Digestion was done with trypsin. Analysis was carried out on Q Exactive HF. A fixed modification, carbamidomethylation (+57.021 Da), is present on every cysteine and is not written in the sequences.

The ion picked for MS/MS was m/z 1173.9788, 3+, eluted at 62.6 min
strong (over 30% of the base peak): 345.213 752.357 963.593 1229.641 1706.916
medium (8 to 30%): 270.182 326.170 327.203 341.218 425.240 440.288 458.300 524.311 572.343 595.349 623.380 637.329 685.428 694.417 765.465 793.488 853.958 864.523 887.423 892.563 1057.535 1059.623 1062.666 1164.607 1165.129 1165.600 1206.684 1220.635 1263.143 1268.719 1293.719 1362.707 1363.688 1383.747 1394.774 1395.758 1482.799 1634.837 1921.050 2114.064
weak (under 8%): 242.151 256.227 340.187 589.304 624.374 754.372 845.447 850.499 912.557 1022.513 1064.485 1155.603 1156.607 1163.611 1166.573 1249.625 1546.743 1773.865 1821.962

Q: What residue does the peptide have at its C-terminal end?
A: It is lysine (K).

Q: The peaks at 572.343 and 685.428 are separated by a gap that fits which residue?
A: The observed gap, 113.085, agrees with the residue mass of leucine or isoleucine (L/I), 113.084.

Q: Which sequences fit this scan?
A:
- VGLVAPIDVVVPPGNTGLDPSQTSFFQVLNIPTK 98%

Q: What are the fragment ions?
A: 345.213 -> y3 | 458.300 -> y4 | 572.343 -> y5 | 685.428 -> y6 | 912.557 -> y8 | 1059.623 -> y9 | 1206.684 -> y10 | 1293.719 -> y11 | 1394.774 -> y12 | 1706.916 -> y15 | 853.958 -> y15^2+ | 1821.962 -> y16 | 1229.641 -> y23^2+ | 270.182 -> b3 | 440.288 -> b5 | 864.523 -> b9 | 963.593 -> b10 | 1062.666 -> b11 | 327.203 -> y3-H2O | 845.447 -> y15-NH3^2+ | 1220.635 -> y23-H2O^2+ | 326.170 -> int(PID) | 341.218 -> int(QVL) | 425.240 -> int(PIDV) | 524.311 -> int(PIDVV) | 623.380 -> int(PIDVVV)